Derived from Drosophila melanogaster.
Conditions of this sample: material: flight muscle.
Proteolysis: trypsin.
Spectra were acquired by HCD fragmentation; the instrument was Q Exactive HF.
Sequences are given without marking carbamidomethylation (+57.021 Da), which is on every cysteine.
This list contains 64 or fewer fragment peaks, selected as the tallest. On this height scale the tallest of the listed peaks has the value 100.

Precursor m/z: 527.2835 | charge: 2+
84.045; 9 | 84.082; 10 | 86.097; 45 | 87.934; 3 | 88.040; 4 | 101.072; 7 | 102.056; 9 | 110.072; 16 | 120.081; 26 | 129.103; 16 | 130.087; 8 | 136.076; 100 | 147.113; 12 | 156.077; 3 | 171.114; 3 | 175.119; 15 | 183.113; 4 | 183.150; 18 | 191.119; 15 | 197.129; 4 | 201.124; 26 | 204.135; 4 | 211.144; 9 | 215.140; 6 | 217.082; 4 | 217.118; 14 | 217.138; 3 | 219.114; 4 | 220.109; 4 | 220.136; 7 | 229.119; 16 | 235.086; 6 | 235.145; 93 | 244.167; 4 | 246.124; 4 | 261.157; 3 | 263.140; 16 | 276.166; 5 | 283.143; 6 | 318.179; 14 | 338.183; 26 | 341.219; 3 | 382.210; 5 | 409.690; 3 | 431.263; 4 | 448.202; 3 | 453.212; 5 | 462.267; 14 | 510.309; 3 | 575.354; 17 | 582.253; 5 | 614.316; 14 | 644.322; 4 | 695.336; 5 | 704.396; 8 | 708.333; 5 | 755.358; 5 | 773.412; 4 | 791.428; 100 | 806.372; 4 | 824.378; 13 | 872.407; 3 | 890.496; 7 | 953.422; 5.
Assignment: YVSELSTVR
Match probability: 0.99
Other possibilities: none
Precursor error: +2.1 ppm
Explained intensity: 56%
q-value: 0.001
Matched peaks: 84.045 is imm. E-H2O, 86.097 is imm. L/I, 102.056 is imm. E, 136.076 is imm. Y, 175.119 is y1, 183.113 is LS-H2O internal, 201.124 is LS internal, 217.082 is SE internal, 235.145 is a2, 263.140 is b2, 462.267 is y4, 575.354 is y5, 704.396 is y6, 773.412 is y7-H2O, 791.428 is y7, 890.496 is y8